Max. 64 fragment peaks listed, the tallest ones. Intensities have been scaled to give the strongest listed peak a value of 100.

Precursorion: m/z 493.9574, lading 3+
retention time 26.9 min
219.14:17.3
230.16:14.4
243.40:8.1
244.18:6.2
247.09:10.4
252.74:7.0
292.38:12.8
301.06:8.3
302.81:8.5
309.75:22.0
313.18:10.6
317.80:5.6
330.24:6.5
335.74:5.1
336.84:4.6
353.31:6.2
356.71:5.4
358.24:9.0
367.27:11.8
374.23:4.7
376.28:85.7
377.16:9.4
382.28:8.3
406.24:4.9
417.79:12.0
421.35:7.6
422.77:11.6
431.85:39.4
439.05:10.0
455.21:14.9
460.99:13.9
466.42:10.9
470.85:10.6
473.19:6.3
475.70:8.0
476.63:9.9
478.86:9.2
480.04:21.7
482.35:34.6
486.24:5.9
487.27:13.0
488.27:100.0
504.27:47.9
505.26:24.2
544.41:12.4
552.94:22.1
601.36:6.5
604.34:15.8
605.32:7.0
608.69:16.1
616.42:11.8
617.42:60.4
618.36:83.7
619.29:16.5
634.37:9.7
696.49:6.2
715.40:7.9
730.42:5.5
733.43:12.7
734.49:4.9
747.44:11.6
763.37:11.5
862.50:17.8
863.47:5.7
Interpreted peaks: 219.14 [a2], 247.09 [b2], 252.74 [y2++], 302.81 [b3++], 309.75 [y3++], 358.24 [y1-H2O or b4-H2O++], 367.27 [b4++], 374.23 [y4++], 376.28 [y1], 377.16 [y1 isotope], 422.77 [b5-H2O++], 431.85 [b5++], 439.05 [y5++], 486.24 [y2-H2O], 487.27 [y2-NH3], 488.27 [precursor-H2O+++], 504.27 [y2], 552.94 [b7++], 601.36 [y3-NH3], 604.34 [b3], 605.32 [b3 isotope], 617.42 [y6++], 618.36 [y3], 619.29 [y3 isotope], 715.40 [b4-H2O], 730.42 [y4-NH3], 733.43 [b4], 734.49 [b4 isotope], 747.44 [y4], 862.50 [b5], 863.47 [b5 isotope]
Suggested sequence: VFK(+229.16)EENQK(+229.16)
Est. probability: 99%
Molecular formula: C61[13C]8H112N14[15N]2O19 | Error: +0.3 ppm | Backbone bonds with an ion: 6 of 7 | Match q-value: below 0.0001 | Order not shown by the fragments: V1-F2

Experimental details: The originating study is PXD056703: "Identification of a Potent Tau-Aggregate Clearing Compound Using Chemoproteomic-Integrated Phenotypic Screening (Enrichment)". The biological material was derived from Homo sapiens. Sample conditions: strain: SH-SY5Y; material: cell lysate; extract: streptavidin enrichment of probe-labelled proteins. Peptides were produced with trypsin as the protease. Instrument: Orbitrap Fusion Lumos (fragmentation by CID). Expect fragment mass errors of up to 0.5 m/z.